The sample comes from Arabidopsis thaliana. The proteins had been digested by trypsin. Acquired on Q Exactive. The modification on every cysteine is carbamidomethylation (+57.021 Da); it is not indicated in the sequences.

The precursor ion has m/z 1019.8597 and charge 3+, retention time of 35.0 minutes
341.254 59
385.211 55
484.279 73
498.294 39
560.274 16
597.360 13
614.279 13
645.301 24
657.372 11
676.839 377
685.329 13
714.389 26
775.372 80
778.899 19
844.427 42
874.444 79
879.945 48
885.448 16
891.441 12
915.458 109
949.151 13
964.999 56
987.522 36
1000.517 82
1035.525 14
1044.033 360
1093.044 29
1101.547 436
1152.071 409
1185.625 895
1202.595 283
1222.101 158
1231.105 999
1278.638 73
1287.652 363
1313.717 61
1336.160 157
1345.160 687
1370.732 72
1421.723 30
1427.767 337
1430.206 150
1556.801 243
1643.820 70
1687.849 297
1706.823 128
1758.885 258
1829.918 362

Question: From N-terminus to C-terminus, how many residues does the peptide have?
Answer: It has 31 residues.

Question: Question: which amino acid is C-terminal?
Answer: The residue is arginine (R).

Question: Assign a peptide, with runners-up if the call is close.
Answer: {"VVGIDLGTTN[Deamidated]SAVAAMEGGKPTIVTNAEGQR": "99%"}

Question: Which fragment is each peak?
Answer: 1231.105 = y25^2; 1185.625 = y11; 1345.160 = y27^2; 1101.547 = y22^2; 1152.071 = y23^2; 1287.652 = y26^2; 1829.918 = y18; 1044.033 = y21^2; 1427.767 = y14; 1202.595 = y24^2; 1758.885 = y17; 1556.801 = y15; 1222.101 = y25-18^2; 1336.160 = y27-18^2; 1430.206 = y29^2; 915.458 = y18^2; 1000.517 = y20^2; 775.372 = y7; 874.444 = y8; 484.279 = b5; 1278.638 = y26-18^2; 1370.732 = b15; 1313.717 = y12; 964.999 = y19^2; 385.211 = int VGID; 879.945 = y17^2; 844.427 = y16^2; 987.522 = y9; 1093.044 = y22-17^2; 714.389 = y14^2; 778.899 = y15^2; 560.274 = y5; 1035.525 = y21-17^2; 597.360 = b6; 657.372 = y12^2

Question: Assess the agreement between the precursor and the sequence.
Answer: The calculated m/z equals 1019.8556; accordingly, the error equals +4.1 ppm.